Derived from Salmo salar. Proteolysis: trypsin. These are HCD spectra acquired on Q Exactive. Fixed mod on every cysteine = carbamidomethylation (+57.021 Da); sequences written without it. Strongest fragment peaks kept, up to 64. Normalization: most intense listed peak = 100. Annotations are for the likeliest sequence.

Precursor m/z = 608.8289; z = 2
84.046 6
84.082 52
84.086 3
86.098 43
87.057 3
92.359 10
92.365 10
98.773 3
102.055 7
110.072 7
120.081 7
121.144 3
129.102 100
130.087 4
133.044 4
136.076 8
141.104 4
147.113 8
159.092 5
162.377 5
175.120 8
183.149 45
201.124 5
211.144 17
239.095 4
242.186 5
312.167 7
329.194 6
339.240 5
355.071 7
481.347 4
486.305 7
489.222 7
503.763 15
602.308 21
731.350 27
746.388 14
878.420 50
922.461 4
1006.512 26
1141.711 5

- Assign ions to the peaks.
  y1 +R	175.120
y3 +PG	329.194
y4 +C	489.222
y5 +L	602.308
y6 +E	731.350
y7 +F	878.420
y8 +K	1006.512
y8^2	503.763
b2 +PL	211.144
b3 +K	339.240
b4 +F	486.305
y3-17	312.167
a2	183.149
internal-LK	242.186
imm. E-18	84.046
imm. K-17	84.082
imm. L/I	86.098
imm. E	102.055
imm. F	120.081
imm. C(cam)	133.044

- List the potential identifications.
  1. PLKFELCPGR, 0.99